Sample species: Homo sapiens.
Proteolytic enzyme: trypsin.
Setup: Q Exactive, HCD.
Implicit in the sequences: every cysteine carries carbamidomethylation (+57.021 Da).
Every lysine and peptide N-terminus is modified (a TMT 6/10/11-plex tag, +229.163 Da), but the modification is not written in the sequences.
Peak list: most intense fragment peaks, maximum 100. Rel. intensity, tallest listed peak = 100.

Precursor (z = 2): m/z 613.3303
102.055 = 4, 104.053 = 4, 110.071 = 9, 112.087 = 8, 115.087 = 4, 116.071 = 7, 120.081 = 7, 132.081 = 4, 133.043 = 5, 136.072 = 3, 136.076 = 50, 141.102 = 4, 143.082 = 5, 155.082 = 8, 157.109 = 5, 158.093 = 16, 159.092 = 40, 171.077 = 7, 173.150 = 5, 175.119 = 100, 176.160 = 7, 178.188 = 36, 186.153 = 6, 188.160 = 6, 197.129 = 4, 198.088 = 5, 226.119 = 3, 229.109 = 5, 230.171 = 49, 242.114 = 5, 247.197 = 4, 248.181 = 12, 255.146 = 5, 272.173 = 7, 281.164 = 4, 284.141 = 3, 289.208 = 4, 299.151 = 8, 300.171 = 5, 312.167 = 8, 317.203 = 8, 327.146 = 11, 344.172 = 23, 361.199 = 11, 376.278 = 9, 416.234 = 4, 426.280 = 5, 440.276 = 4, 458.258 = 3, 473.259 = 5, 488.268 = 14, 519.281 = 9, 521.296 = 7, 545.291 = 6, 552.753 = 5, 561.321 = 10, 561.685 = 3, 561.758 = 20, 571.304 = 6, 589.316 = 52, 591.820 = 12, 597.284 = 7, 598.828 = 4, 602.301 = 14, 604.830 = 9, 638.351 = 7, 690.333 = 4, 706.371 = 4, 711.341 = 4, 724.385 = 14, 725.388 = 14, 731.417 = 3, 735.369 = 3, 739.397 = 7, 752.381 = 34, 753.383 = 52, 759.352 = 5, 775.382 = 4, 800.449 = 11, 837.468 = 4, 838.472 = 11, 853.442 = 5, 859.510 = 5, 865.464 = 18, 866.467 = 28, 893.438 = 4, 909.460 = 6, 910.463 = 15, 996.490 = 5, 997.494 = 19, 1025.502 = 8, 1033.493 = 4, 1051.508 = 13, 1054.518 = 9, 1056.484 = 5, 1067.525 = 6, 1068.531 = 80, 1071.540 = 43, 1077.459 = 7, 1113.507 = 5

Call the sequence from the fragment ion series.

The 2+ precursor at m/z 613.3303 corresponds to a neutral mass of 1224.646 Da.

y ions: C-terminus first, starting mass water plus a proton (19.018):
y1 175.119: +156.101 = R
y2 361.199: +186.080 = W
y ion 909.460: +548.261 = an open gap
Beyond the last y ion, up to the whole peptide (MH+): 316.19 = S with the terminal +229.16

b series, read from the N-terminus, starting from a proton (1.007):
b1 317.203: +316.196 = S with the terminal +229.16
b3 488.268: +171.065 = possibly G + N
b4 589.316: +101.048 = T
b5 752.381: +163.065 = Y
b6 865.464: +113.083 = L/I
Spacing between the final b ion and MH+ minus water: 342.18 = possibly R + W

Putting the steps together: S[gap 171.065]TYLWR. This is not a full sequence. L = Leu or Ile.

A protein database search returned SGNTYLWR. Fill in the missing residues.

GN weighs 171.064, for the gap of 171.065.
Calculated mass 1224.645 Da; observed 1224.646 Da.

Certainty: 98%
Marked peaks: 112.087 (immonium R-NH3); 136.076 (immonium Y); 157.109 (y1-H2O); 158.093 (y1-NH3); 159.092 (immonium W); 175.119 (y1); 230.171 (tag ion); 289.208 (a1); 317.203 (b1); 344.172 (y2-NH3); 361.199 (y2); 488.268 (b3); 561.321 (a4); 571.304 (b4-H2O); 589.316 (b4); 724.385 (a5); 752.381 (b5); 837.468 (a6); 865.464 (b6); 909.460 (y7)